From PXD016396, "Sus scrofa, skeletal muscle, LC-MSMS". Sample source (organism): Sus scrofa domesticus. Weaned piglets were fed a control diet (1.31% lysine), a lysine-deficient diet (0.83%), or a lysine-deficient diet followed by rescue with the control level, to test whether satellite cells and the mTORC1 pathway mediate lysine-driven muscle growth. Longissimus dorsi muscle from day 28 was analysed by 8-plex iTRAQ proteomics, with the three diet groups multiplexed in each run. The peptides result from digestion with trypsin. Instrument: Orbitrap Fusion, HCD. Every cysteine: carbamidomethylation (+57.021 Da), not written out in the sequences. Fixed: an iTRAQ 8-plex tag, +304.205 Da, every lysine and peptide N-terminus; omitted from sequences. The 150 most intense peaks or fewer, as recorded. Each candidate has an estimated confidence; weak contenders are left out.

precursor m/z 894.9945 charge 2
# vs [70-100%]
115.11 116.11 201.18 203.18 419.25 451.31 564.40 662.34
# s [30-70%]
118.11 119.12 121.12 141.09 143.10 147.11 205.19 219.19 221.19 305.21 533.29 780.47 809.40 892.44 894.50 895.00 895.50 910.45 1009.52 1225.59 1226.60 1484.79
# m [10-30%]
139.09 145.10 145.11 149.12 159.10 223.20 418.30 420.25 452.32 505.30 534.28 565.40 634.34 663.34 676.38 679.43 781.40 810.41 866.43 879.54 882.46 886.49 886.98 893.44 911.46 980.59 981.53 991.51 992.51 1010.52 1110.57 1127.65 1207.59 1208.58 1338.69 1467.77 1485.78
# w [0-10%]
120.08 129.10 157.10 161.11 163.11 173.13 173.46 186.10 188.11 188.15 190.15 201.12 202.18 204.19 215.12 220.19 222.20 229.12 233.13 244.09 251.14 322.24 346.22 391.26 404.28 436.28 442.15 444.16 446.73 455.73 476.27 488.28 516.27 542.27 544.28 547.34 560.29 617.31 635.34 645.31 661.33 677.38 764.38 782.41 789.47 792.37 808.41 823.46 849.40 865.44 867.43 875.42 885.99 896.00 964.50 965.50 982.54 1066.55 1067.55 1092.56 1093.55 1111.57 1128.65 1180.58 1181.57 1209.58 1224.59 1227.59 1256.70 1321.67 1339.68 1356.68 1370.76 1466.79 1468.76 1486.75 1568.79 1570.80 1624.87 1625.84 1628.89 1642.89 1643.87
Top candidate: NNEFTVTDLK
Posterior probability: 99%
Modifications: only the fixed ones | Molecular formula: C65[13C]14H129N19[15N]2O25 | Monoisotopic mass: 1787.9879 Da | Precursor error: -7.5 ppm | Intensity explained: 59% | Cleavages seen: 9 of 9 | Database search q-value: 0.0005 | Measured neutral mass: 1787.974 Da
Peak identities: 115.11 is reporter ion, 116.11 is reporter ion, 118.11 is reporter ion, 119.12 is reporter ion, 121.12 is reporter ion, 173.13 is internal TV-28, 201.12 is internal TV, 229.12 is internal DL, 244.09 is internal NE, 391.26 is a(1), 419.25 is b(1), 420.25 is b(1) M+1, 451.31 is y(1), 452.32 is y(1) M+1, 505.30 is a(2), 516.27 is b(2)-17, 533.29 is b(2), 564.40 is y(2), 565.40 is y(2) M+1, 634.34 is a(3), 635.34 is a(3) M+1, 645.31 is b(3)-17, 662.34 is b(3), 663.34 is b(3) M+1, 679.43 is y(3), 780.47 is y(4), 792.37 is b(4)-17, 809.40 is b(4), 810.41 is b(4) M+1, 879.54 is y(5), 882.46 is a(5), 885.99 is precursor-18(2+), 886.49 is precursor-17(2+), 886.98 is precursor-17(2+) M+1, 892.44 is b(5)-18, 893.44 is b(5)-18 M+1, 895.00 is precursor(2+), 895.50 is precursor(2+) M+1, 896.00 is precursor(2+) M+2, 910.45 is b(5), 911.46 is b(5) M+1, 980.59 is y(6), 991.51 is b(6)-18, 1009.52 is b(6), 1010.52 is b(6) M+1, 1092.56 is b(7)-18, 1093.55 is b(7)-17, 1110.57 is b(7), 1111.57 is b(7) M+1, 1127.65 is y(7), 1128.65 is y(7) M+1, 1207.59 is b(8)-18, 1208.58 is b(8)-17, 1209.58 is b(8)-17 M+1, 1225.59 is b(8), 1226.60 is b(8) M+1, 1227.59 is b(8) M+2, 1256.70 is y(8), 1321.67 is b(9)-17, 1338.69 is b(9), 1339.68 is b(9) M+1, 1370.76 is y(9)